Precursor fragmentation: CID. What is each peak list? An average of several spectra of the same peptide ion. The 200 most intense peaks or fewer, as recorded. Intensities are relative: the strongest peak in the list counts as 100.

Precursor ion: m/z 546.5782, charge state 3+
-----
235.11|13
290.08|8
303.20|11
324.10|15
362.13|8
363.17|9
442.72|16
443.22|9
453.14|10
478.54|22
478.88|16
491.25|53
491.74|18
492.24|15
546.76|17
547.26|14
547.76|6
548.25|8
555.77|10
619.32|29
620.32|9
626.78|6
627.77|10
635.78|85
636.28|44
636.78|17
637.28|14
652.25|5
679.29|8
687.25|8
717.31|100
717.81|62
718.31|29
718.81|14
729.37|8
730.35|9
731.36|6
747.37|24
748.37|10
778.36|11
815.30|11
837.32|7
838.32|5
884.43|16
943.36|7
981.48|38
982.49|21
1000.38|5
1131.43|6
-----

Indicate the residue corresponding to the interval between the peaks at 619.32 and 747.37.
The observed gap, 128.05, agrees with the residue mass of glutamine (Q), 128.06.

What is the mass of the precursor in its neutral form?
1636.713 Da, found by subtracting 1.00728 from the m/z and multiplying the difference by 3.

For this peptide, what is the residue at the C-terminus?
K (lysine).

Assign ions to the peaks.
303.20 -> y3 +VGK; 619.32 -> y7; 747.37 -> y8 +Q; 884.43 -> y9 +H; 442.72 -> y9++; 981.48 -> y10 +P; 555.77 -> y11++ +E; 635.78 -> y12++ +C[Carbamidomethyl]; 717.31 -> y13++ +Y; 478.54 -> y13+++; 730.35 -> y8-NH3; 626.78 -> y12-H2O++; 235.11 -> internal PH; 290.08 -> internal C[Carbamidomethyl]E; 324.10 -> internal YC[Carbamidomethyl]; 363.17 -> internal PHQ; 453.14 -> internal YC[Carbamidomethyl]E; 548.25 -> internal PHQGAG; 443.22 -> y9++ isotope; 478.88 -> y13+++ isotope; 620.32 -> y7 isotope; 636.28 -> y12++ isotope; 636.78 -> y12++ 2nd isotope; 637.28 -> y12++ 3rd isotope; 717.81 -> y13++ isotope; 718.31 -> y13++ 2nd isotope; 718.81 -> y13++ 3rd isotope; 731.36 -> y8-NH3 isotope; 748.37 -> y8 isotope; 982.49 -> y10 isotope

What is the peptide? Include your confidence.
GFYC[Carbamidomethyl]EPHQGAGMVGK (confidence 0.99)